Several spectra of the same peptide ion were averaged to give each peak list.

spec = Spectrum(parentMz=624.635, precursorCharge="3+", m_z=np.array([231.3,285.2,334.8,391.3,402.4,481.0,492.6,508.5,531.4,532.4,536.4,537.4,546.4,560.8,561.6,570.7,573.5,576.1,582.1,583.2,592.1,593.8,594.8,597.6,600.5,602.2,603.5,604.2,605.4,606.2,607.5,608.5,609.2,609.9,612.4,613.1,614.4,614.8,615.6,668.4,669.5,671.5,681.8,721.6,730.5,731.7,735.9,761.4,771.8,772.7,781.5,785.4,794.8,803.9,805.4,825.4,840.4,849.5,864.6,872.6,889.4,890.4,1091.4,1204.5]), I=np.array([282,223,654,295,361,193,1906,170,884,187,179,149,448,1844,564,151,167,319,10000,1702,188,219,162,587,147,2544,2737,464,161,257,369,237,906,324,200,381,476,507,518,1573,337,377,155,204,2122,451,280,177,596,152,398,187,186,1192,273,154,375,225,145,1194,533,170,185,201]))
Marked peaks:
531.4  y4
668.4  y5 +H
334.8  y5++
781.5  y6 +I
391.3  y6++
492.6  y8++ +AM
730.5  y12++
803.9  y13++ +M[Oxidation]
872.6  y14++ +H
582.1  y14+++
889.4  b7
546.4  b9++ +AM
1204.5  b10 +I
671.5  b11++ +H
735.9  b12++ +E
849.5  b14++ +VQ
285.2  y2-H2O
560.8  b14-H2O+++
532.4  y4 iso1
669.5  y5 iso1
890.4  b7 iso1
Top candidate: KHM[Oxidation]PYTDAMIHEVQR
Reliability: 99%
Other candidates: none close
Elemental formula: C80H126N24O24S2; Intensity explained: 57%; Bond coverage: 9 of 14; Source protein: Cytochrome P450 2C7 (Cyp2c7, P05179); Taxon: Rattus norvegicus; Residues whose order the peaks leave open: P4-D7, A8-M9, V13-Q14

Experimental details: The origin of the sample is Rattus norvegicus. Fragmentation mode: CID. The fragment scans are low resolution (about ±0.5 m/z).